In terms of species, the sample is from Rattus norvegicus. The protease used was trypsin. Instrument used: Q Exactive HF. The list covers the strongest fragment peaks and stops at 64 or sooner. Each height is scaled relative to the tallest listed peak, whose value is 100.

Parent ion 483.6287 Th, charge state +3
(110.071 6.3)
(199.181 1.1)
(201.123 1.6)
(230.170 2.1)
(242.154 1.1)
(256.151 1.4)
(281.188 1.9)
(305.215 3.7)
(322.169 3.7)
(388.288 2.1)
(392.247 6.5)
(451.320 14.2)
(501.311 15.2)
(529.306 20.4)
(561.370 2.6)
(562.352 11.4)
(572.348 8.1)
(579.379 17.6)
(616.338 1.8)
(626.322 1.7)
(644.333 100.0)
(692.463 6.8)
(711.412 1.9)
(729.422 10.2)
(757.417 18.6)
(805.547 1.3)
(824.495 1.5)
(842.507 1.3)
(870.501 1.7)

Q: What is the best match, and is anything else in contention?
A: [TMTpro]-SHDLIQK[TMTpro] - 0.99

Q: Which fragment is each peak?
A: 644.333 -> b3; 529.306 -> b2; 757.417 -> b4; 579.379 -> y2; 501.311 -> a2; 451.320 -> y1; 562.352 -> y2-NH3; 729.422 -> a4; 692.463 -> y3; 392.247 -> b1; 110.071 -> immonium H; 305.215 -> cleaved tag; 561.370 -> y2-H2O; 616.338 -> a3; 626.322 -> b3-H2O; 870.501 -> b5; 256.151 -> b2-H2O^2; 805.547 -> y4; 842.507 -> a5